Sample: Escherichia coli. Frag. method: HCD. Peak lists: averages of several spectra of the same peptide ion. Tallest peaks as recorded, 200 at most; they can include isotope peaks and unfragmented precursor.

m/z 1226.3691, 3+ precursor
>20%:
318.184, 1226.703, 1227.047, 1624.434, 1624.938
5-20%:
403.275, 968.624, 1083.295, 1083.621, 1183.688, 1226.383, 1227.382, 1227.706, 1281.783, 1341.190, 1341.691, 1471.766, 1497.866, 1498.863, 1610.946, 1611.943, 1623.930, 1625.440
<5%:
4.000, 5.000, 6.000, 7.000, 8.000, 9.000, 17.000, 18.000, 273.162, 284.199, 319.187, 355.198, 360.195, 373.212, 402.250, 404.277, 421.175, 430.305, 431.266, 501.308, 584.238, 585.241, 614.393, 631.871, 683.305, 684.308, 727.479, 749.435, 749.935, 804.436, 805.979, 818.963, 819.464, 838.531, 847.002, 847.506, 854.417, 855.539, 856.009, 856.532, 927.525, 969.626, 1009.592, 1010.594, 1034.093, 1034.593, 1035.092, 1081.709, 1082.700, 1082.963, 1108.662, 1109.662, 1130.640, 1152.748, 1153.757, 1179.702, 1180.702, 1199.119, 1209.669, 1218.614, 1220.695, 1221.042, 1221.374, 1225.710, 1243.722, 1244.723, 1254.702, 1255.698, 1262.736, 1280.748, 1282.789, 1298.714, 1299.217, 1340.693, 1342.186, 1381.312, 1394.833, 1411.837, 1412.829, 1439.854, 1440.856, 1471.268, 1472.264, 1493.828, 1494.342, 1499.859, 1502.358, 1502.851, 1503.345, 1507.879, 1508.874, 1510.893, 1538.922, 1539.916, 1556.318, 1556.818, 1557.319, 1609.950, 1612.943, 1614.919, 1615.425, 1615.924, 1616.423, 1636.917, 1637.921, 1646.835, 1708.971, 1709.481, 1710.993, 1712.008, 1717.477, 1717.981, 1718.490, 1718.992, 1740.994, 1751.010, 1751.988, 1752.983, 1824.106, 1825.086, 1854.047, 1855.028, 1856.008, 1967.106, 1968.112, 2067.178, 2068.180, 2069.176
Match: FGLIPEFIGRLPVVATLNELSEEALIQILKEPK
Conf.: 99%
Modified residues: none
Matched intensity: 53%
Backbone bonds with an ion: 23 of 32
From protein: ATP-dependent Clp protease ATP-binding subunit ClpX (clpX, P0A6H1)
Annotation: 373.212 is y3+ | 501.308 is y4+ | 614.393 is y5+ | 727.479 is y6+ | 855.539 is y7+ | 968.624 is y8+ | 1081.709 is y9+ | 1152.748 is y10+ | 1281.783 is y11+ | 1497.866 is y13+ | 749.435 is y13++ | 1610.946 is y14+ | 805.979 is y14++ | 1854.047 is y16+ | 927.525 is y16++ | 1967.106 is y17+ | 2068.180 is y18+ | 1034.593 is y18++ | 1510.893 is y27++ | 1623.930 is y29++ | 318.184 is b3+ | 431.266 is b4+ | 804.436 is b7+ | 1130.640 is b10+ | 1243.722 is b11+ | 1439.854 is b13+ | 1538.922 is b14+ | 1609.950 is b15+ | 1710.993 is b16+ | 856.009 is b16++ | 1824.106 is b17+ | 2067.178 is b19+ | 1034.093 is b19++ | 1298.714 is b24++ | 1717.477 is b31++ | 355.198 is y3-H2O+ | 1502.358 is y27-NH3++ | 1614.919 is y29-H2O++ | 1615.425 is y29-NH3++ | 847.002 is b16-H2O++ | 1708.971 is b31-NH3++ | 403.275 is a4+ | 1220.695 is parent-NH3+++ | 1226.383 is parent+++ | 284.199 is GLI internal | 319.187 is b3+ 13C | 404.277 is a4+ 13C | 749.935 is y13++ 13C | 847.506 is b16-H2O++ 13C | 856.532 is y7+ 13C | 969.626 is y8+ 13C | 1035.092 is y18++ 13C | 1082.700 is y9+ 13C | 1153.757 is y10+ 13C | 1221.042 is parent-NH3+++ 13C | 1221.374 is parent-NH3+++ 13C2 | 1244.723 is b11+ 13C | 1282.789 is y11+ 13C | 1299.217 is b24++ 13C | 1440.856 is b13+ 13C | 1498.863 is y13+ 13C | 1499.859 is y13+ 13C2 | 1502.851 is y27-NH3++ 13C | 1503.345 is y27-NH3++ 13C2 | 1539.916 is b14+ 13C | 1611.943 is y14+ 13C | 1612.943 is y14+ 13C2 | 1615.924 is y29-NH3++ 13C | 1616.423 is y29-NH3++ 13C2 | 1624.434 is y29++ 13C | 1624.938 is y29++ 13C2 | 1625.440 is y29++ 13C3 | 1709.481 is b31-NH3++ 13C | 1712.008 is b16+ 13C | 1717.981 is b31++ 13C | 1718.490 is b31++ 13C2 | 1718.992 is b31++ 13C3 | 1825.086 is b17+ 13C | 1855.028 is y16+ 13C | 1856.008 is y16+ 13C2 | 1968.112 is y17+ 13C | 2069.176 is y18+ 13C